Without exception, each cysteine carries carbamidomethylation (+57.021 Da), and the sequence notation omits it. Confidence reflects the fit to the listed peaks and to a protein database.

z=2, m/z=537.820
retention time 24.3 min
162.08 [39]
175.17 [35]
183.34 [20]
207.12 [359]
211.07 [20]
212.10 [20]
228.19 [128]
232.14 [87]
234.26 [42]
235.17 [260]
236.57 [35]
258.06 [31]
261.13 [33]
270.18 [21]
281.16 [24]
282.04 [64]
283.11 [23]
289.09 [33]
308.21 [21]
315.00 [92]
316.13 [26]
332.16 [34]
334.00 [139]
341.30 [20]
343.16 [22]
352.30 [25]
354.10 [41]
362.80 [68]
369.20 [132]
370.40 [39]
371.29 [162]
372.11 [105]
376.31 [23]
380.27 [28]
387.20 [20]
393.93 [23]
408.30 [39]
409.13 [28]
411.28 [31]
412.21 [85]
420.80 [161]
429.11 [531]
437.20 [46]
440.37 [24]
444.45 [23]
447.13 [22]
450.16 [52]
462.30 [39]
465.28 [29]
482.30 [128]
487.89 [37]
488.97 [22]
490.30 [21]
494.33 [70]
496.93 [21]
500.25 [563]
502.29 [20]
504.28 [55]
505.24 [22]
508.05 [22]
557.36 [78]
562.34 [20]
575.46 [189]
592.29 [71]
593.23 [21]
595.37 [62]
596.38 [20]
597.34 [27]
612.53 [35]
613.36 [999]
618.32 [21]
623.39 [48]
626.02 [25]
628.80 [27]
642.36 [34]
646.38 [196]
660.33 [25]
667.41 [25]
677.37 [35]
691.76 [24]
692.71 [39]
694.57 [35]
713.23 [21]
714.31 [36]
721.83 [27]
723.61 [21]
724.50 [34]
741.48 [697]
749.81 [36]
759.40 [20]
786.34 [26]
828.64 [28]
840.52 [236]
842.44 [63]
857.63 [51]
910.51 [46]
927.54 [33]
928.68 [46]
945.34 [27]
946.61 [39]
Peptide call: SFVKIAPNAK (0.99)
Mods: none
Elemental formula: C50H83N13O13
Theoretical neutral mass: 1073.6233 Da
Explained intensity: 62%
Bonds covered: 6 of 9
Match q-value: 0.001
Protein: Protein transporter, outer bacterial membrane secretin (Secretin) family (MXAN_3106, Q1D7R4)
Location: 153-162
Observed mass: 1073.625 Da
Order not fixed by the main ion series: S1-F2, N8-K10
Identified fragments: y6 = 613.36, y7 = 741.48, y5 = 500.25, y4 = 429.11, a2 = 207.12, b2 = 235.17, y8 = 840.52, b6 = 646.38, b5 = 575.46, y7(2+) = 371.29, y8(2+) = 420.80, b3 = 334.00, y5-H2O = 482.30, y4-NH3 = 412.21, b5-H2O = 557.36, b9-H2O = 910.51, b4 = 462.30, y3 = 332.16

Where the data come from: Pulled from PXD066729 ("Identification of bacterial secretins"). Conditions of this sample: organism: Myxococcus xanthus; strain: DK1622; material: cell envelope. Protease used: trypsin. Fragmentation was carried out by CID, with LTQ Orbitrap Elite as the instrument. Fragments were measured at unit resolution, so match them within 0.5 m/z.